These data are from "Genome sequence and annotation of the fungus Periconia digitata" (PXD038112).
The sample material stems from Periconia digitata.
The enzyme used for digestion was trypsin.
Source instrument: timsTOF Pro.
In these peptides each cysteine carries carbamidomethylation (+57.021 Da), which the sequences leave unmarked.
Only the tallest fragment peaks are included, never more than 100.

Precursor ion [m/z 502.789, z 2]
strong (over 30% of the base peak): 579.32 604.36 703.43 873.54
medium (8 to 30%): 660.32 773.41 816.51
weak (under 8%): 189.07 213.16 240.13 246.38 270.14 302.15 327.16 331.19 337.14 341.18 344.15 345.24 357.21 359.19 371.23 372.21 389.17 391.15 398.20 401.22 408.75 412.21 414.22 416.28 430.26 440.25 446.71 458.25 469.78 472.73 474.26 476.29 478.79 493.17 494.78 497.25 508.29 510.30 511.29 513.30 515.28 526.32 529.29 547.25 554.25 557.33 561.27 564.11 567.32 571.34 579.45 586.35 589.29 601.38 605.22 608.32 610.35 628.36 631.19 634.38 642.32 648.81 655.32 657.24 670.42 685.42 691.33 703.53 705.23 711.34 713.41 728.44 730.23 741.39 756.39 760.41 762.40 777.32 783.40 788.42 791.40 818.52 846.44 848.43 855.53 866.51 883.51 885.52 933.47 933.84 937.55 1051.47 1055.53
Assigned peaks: 345.24 is y3 +VVK; 416.28 is y4 +A; 604.36 is y6 +TS; 703.43 is y7 +V; 816.51 is y8 +I; 408.75 is y8(2+); 873.54 is y9 +G; 189.07 is b2 +MG; 302.15 is b3 +I; 401.22 is b4 +V; 589.29 is b6 +TS; 660.32 is b7 +A; 586.35 is y6-18; 685.42 is y7-18; 855.53 is y9-18; 642.32 is b7-18; 741.39 is b8-18; 213.16 is int. IV; 357.21 is int. SAVV
Proposed peptide: MGIVTSAVVK (99%)
Monoisotopic mass: 1003.5736 Da
Organism: Periconia digitata
Precursor neutral mass: 1003.563 Da
Specificity: one end was not made by the enzyme
Order taken from the database: T5-S6, V8-K10